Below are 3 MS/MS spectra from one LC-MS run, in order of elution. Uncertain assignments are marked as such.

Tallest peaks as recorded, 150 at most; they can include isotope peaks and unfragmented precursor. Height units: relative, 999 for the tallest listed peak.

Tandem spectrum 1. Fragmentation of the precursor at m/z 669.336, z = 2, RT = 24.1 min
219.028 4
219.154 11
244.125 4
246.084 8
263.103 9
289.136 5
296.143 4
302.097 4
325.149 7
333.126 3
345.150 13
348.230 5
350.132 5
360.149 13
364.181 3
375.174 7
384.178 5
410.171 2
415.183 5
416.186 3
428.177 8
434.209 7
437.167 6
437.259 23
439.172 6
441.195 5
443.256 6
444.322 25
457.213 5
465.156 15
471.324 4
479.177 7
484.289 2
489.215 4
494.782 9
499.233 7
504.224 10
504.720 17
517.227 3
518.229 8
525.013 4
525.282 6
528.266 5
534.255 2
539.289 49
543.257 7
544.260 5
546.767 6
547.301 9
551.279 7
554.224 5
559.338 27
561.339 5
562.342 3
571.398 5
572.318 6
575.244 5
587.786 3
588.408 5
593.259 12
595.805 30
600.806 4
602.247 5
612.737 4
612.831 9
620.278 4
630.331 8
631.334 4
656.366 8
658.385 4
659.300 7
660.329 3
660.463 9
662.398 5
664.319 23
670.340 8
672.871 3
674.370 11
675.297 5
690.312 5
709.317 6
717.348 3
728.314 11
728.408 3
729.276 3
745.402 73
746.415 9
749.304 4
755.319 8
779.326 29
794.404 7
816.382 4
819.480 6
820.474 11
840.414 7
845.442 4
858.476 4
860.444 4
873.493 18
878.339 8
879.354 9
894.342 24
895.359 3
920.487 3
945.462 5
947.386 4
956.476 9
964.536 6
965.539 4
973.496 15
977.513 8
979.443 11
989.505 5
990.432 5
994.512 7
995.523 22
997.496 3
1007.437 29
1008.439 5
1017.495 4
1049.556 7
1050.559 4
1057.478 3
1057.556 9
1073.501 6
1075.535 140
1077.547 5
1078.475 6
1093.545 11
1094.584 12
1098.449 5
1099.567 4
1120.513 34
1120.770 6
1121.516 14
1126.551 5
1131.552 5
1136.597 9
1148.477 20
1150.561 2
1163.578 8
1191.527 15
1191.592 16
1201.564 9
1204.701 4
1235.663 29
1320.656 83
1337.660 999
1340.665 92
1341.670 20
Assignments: y4 at 444.322; y5 +D at 559.338; y6 +D at 674.370; y7 +A at 745.402; y8 +K at 873.493; y8²⁺ at 437.259; y11²⁺ +DSD at 595.805; b2 +FD at 263.103; b3 +S at 350.132; b4 +D at 465.156; b5 +K at 593.259; b7 +AD at 779.326; b8 +D at 894.342; b9 +L at 1007.437; b9²⁺ at 504.224; b10 +I at 1120.513; b11 +A at 1191.527; y6-H2O at 656.366; y10-H2O at 1057.556; b5-H2O at 575.244; a4 at 437.167; precursor-H2O²⁺ at 660.329; precursor at 1337.660; b9 isotope at 1008.439; b10 isotope at 1121.516
Likeliest peptide: FDSDKADDLIAK (almost certain, 99%)
Elemental formula: C58H92N14O22
Share of listed intensity explained: 55%
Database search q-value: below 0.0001
Stretches of unproven order: none

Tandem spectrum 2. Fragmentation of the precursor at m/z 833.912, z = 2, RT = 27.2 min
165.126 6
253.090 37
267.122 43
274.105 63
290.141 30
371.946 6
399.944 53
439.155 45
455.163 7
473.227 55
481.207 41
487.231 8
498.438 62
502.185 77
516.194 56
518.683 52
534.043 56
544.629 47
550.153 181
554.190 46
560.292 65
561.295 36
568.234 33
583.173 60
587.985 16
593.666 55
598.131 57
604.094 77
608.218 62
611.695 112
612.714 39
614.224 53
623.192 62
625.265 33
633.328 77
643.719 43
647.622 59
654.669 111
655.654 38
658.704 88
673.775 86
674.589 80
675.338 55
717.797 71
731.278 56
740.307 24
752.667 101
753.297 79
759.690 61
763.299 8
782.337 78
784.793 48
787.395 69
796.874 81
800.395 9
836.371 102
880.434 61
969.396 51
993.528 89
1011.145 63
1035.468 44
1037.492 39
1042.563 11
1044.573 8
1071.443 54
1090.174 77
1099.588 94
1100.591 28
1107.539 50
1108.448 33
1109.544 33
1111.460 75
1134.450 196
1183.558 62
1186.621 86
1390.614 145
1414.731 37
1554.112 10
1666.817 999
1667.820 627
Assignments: y7 at 787.395; y10 +VGV at 1042.563; y11 +G at 1099.588; y12 +S at 1186.621; y14 +DL at 1414.731; b2 +DH at 253.090; b4 +DL at 481.207; b5 +S at 568.234; b6 +G at 625.265; b11 at 1107.539; precursor at 1666.817; y11 isotope at 1100.591; precursor isotope at 1667.820
Likeliest peptide: DHDLSGVGVINPNSSR (highly likely, 90%)
Elemental formula: C68H111N23O26
Share of listed intensity explained: 35%
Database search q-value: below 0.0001
Stretches of unproven order: D1-H2, D3-L4, V7-V9, I10-N11, P12-R16

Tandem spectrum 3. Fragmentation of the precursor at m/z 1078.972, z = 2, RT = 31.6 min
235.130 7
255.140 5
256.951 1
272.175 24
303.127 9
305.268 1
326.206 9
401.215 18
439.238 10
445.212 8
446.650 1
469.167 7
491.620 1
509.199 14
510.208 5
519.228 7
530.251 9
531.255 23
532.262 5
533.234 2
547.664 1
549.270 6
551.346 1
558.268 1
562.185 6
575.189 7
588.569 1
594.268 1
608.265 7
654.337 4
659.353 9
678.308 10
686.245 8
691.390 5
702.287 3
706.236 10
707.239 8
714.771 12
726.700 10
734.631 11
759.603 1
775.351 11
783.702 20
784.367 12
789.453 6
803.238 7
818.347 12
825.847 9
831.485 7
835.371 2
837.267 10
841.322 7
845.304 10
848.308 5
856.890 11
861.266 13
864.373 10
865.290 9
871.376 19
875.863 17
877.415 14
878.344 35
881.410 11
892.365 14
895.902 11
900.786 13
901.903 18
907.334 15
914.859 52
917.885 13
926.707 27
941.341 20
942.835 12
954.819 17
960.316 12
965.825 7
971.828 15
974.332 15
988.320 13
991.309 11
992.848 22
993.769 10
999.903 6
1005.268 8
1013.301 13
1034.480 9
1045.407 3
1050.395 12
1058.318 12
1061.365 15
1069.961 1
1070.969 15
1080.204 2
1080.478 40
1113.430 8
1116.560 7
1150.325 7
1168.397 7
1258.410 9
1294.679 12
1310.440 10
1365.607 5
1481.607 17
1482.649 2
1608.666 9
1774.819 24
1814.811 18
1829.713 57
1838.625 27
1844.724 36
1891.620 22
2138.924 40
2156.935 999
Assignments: y2 +PR at 272.175; y3 +E at 401.215; y4 +E at 530.251; y8 at 1034.480; y11 +DSE at 1365.607; y13 +EN at 1608.666; b5 at 549.270; b6 +E at 678.308; b5-H2O at 531.255; b13-NH3 at 1481.607; precursor-H2O²⁺ at 1069.961; precursor at 2156.935; b5-H2O isotope at 532.262
Likeliest peptide: IYGSQENDSEIDFEEEPR (about even, 60%); none of these (about even, 40%)

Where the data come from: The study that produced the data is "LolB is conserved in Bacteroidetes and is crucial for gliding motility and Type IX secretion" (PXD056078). The sample was obtained from Flavobacterium johnsoniae. The peptides result from digestion with trypsin. Run on timsTOF Pro.